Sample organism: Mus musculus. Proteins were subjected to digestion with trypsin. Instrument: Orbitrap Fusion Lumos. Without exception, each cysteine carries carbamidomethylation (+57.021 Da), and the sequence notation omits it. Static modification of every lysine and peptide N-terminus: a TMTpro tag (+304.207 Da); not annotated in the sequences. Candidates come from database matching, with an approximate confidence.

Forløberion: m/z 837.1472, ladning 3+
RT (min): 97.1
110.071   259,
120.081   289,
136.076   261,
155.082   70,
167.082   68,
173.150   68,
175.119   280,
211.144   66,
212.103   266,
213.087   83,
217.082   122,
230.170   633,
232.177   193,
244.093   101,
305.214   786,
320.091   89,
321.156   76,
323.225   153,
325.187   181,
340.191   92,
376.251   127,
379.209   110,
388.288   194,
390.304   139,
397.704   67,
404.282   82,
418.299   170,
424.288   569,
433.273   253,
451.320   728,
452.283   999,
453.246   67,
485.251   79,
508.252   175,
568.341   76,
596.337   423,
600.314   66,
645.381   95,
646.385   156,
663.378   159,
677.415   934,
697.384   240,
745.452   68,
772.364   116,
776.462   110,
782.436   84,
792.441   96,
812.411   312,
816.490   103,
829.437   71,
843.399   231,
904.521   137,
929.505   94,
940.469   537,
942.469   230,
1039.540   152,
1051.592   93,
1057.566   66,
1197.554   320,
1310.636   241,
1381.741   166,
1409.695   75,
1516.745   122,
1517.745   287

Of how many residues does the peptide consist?
Length: 13 residues.

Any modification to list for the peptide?
No, none.

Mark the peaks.
y1	451.32
y3	677.42
y4	792.44
b1	452.28
b3	663.38
b4	776.46
b5	904.52
b6	1051.59
a1	424.29
PNL internal	325.19
PNLQ internal	453.25
PNLQF internal	600.31
AYKD internal	782.44
imm(F)	120.08
imm(Y)	136.08
cleaved tag	305.21

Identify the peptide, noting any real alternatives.
  FPNLQFAYKDPEK 99%
Probably co-isolated: AGYTDQVVIGM(ox)DVAASEFYR/3 at m/z 838.08, with y1 175.12, b2 433.27, y3 485.25, b3 596.34, b4 697.38, y6 772.36, b5 812.41, y7 843.40, b6 940.47, y8 942.47, b7 1039.54